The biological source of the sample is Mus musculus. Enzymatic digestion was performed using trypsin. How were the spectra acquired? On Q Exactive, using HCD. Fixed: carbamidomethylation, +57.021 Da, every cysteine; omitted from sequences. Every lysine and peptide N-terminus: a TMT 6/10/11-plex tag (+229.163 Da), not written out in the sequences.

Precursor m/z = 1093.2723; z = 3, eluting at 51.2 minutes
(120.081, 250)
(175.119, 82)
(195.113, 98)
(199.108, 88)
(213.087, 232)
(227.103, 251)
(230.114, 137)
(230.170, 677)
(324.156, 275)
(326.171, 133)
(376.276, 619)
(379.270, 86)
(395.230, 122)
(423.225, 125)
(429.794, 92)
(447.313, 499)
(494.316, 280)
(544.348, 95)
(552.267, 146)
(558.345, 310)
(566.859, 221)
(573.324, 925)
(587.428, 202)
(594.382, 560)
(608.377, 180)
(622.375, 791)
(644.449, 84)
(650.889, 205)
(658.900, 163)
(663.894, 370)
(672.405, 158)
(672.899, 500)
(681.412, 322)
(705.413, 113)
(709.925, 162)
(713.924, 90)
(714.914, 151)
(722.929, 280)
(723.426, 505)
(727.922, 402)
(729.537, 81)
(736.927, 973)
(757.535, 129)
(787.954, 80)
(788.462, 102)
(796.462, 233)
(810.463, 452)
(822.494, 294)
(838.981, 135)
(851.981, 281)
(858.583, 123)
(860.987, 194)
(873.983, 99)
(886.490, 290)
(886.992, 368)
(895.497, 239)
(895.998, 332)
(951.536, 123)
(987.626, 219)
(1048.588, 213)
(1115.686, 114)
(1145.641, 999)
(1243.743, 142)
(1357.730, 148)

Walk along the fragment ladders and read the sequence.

A precursor at m/z 1093.2723 with charge 3+ means a neutral mass of 3276.795 Da.

Start at 19.018 (water plus a proton) and follow the y series from the C-terminus:
y1 376.276: +357.258 = K(+229.16)
y2 447.313: +71.037 = A
y3 594.382: +147.069 = F
y4 723.426: +129.044 = E
y5 822.494: +99.068 = V
y6 951.536: +129.042 = E
y7 1048.588: +97.052 = P
y8 1145.641: +97.053 = P
y10 1357.730: +212.089 = possibly D + P (order not shown)
From the last y ion to the whole peptide (MH+): 1920.07 = a gap of unknown composition

Reading the b ions from the N-terminus, with a proton (1.007) as the start:
b1 587.428: +586.421 = K(+229.16) with the terminal +229.16
b2 644.449: +57.021 = G
b3 757.535: +113.086 = L/I
b4 858.583: +101.048 = T
b5 987.626: +129.043 = E
b6 1115.686: +128.060 = Q
b7 1243.743: +128.057 = Q

Given the precursor mass, the b ion at 1243.743 and the y ion at 1357.730 break bonds that are 677.34 apart: a gap of unknown composition

From these steps alone: KGLTEQQ[677.34 Da][212.089 Da]PPEVEFAK. Leu and Ile weigh the same, so both are written L.

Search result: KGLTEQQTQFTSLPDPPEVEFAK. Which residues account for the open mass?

677.34 Da is TQFTSL, whose residues add up to 677.338.
212.089 Da is PD, whose residues add up to 212.080.
Peptide mass: 3276.785 Da (calculated).

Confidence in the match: secure, 99%
Fragment ions: 1145.641 is y(8) | 736.927 is b(9)^2+ | 573.324 is y(8)^2+ | 622.375 is b(7)^2+ | 230.170 is whole tag | 376.276 is y(1) | 594.382 is y(3) | 723.426 is y(4) | 672.899 is b(8)^2+ | 447.313 is y(2) | 810.463 is b(10)^2+ | 727.922 is b(9)-H2O^2+ | 663.894 is b(8)-H2O^2+ | 895.998 is b(12)-H2O^2+ isotope | 558.345 is b(6)^2+ | 822.494 is y(5) | 851.981 is b(11)-H2O^2+ | 494.316 is b(5)^2+ | 324.156 is int PPE | 227.103 is int PE | 120.081 is immonium F | 895.497 is b(12)-H2O^2+ | 213.087 is int PD | 987.626 is b(5) | 1048.588 is y(7) | 587.428 is b(1) | 860.987 is b(11)^2+ | 1357.730 is y(10) | 552.267 is int PPEVE | 1243.743 is b(7) | 230.114 is int QT | 326.171 is int LPD | 757.535 is b(3) | 423.225 is int LPDP | 951.536 is y(6) | 858.583 is b(4) | 1115.686 is b(6) | 705.413 is y(4)-H2O | 195.113 is int PP | 429.794 is b(4)^2+ | 199.108 is int PE-CO | 379.270 is b(3)^2+ | 644.449 is b(2) | 729.537 is a(3)